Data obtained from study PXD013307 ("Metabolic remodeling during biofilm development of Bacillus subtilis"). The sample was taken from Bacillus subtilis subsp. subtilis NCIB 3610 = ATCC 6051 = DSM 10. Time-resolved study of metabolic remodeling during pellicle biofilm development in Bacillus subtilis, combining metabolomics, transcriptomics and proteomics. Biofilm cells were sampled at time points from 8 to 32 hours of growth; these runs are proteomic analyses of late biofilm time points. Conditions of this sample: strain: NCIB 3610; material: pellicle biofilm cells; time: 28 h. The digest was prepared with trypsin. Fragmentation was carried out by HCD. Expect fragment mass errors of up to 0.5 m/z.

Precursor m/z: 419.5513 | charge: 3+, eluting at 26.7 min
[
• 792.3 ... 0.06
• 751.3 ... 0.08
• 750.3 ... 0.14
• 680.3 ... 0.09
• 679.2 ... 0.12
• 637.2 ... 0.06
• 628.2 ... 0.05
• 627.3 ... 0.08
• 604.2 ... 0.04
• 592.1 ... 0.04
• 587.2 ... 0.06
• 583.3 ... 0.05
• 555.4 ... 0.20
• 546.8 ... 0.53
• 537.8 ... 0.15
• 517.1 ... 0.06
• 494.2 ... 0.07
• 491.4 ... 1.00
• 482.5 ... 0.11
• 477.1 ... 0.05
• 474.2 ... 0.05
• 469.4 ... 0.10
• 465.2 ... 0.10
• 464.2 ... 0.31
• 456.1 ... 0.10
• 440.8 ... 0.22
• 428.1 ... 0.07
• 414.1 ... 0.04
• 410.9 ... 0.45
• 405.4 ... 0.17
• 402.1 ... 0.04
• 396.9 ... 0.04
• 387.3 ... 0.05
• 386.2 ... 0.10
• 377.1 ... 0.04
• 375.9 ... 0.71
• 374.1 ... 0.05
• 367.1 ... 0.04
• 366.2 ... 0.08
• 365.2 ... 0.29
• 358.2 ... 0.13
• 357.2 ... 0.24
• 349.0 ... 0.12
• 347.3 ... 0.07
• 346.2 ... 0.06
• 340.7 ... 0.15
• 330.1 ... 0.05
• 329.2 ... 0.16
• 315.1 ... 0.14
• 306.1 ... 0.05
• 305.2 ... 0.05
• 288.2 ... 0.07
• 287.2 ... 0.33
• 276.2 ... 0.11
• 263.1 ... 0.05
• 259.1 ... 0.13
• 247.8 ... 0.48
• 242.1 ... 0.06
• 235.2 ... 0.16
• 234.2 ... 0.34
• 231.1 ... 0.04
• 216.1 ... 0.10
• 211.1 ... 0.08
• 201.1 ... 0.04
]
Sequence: FQTALSDYRR [0.99]
Modified residues: none; Elemental formula: C55H85N17O17; Precursor error: +0.9 ppm; From protein: Transcriptional regulatory protein MalR (malR, O05251); Protein positions: 111-120
Matched peaks: 247.8 y3(2+), 259.1 b2-NH3, 276.2 b2, 349.0 y5(2+), 405.4 y6(2+), 440.8 y7(2+), 464.2 b8(2+), 491.4 y8(2+), 494.2 y3, 555.4 y9(2+)